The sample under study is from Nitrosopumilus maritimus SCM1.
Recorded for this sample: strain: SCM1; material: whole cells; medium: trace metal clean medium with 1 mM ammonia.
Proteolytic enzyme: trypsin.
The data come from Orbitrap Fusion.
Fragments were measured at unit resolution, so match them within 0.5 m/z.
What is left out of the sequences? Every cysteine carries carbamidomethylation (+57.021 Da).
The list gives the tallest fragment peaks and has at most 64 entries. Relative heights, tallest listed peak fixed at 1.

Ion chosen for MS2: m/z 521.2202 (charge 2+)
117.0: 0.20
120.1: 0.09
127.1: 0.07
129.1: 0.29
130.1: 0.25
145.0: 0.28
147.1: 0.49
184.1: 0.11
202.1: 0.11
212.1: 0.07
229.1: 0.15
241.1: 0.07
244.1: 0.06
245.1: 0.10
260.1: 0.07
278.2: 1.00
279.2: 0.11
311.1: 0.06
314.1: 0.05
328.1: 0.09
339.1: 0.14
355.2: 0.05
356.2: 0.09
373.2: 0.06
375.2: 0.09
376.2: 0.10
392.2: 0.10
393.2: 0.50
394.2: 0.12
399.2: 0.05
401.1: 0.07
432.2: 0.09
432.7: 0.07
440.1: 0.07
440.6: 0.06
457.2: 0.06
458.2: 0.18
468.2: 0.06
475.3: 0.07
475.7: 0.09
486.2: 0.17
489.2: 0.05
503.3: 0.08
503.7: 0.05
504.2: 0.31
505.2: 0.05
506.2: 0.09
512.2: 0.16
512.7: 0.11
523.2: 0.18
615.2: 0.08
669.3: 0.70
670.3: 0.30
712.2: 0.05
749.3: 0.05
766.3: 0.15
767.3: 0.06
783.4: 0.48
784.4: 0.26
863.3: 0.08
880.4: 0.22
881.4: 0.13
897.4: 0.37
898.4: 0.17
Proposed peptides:
1. GSNNFEDMK (firm)
Precursor mass error: +2.4 ppm; Explained intensity: 66%; Bonds covered: 6 of 8; Measured neutral mass: 1040.426 Da
Peak annotations:
117.0: 0.20 = a2
120.1: 0.09 = F immonium
127.1: 0.07 = b2-H2O
129.1: 0.29 = y1-H2O
130.1: 0.25 = unassigned
145.0: 0.28 = b2
147.1: 0.49 = y1
184.1: 0.11 = unassigned
202.1: 0.11 = unassigned
212.1: 0.07 = unassigned
229.1: 0.15 = unassigned
241.1: 0.07 = b3-H2O
244.1: 0.06 = unassigned
245.1: 0.10 = unassigned
260.1: 0.07 = y2-H2O
278.2: 1.00 = y2
279.2: 0.11 = unassigned
311.1: 0.06 = unassigned
314.1: 0.05 = unassigned
328.1: 0.09 = unassigned
339.1: 0.14 = unassigned
355.2: 0.05 = b4-H2O
356.2: 0.09 = b4-NH3
373.2: 0.06 = b4
375.2: 0.09 = y3-H2O
376.2: 0.10 = y3-NH3
392.2: 0.10 = y6 2+
393.2: 0.50 = y3
394.2: 0.12 = y3 isotope
399.2: 0.05 = unassigned
401.1: 0.07 = unassigned
432.2: 0.09 = unassigned
432.7: 0.07 = unassigned
440.1: 0.07 = unassigned
440.6: 0.06 = unassigned
457.2: 0.06 = unassigned
458.2: 0.18 = unassigned
468.2: 0.06 = unassigned
475.3: 0.07 = unassigned
475.7: 0.09 = unassigned
486.2: 0.17 = unassigned
489.2: 0.05 = unassigned
503.3: 0.08 = b5-NH3
503.7: 0.05 = unassigned
504.2: 0.31 = unassigned
505.2: 0.05 = unassigned
506.2: 0.09 = unassigned
512.2: 0.16 = precursor-H2O 2+
512.7: 0.11 = unassigned
523.2: 0.18 = unassigned
615.2: 0.08 = unassigned
669.3: 0.70 = y5
670.3: 0.30 = y5 isotope
712.2: 0.05 = unassigned
749.3: 0.05 = unassigned
766.3: 0.15 = y6-NH3
767.3: 0.06 = y6-NH3 isotope
783.4: 0.48 = y6
784.4: 0.26 = y6 isotope
863.3: 0.08 = unassigned
880.4: 0.22 = y7-NH3
881.4: 0.13 = y7-NH3 isotope
897.4: 0.37 = y7
898.4: 0.17 = y7 isotope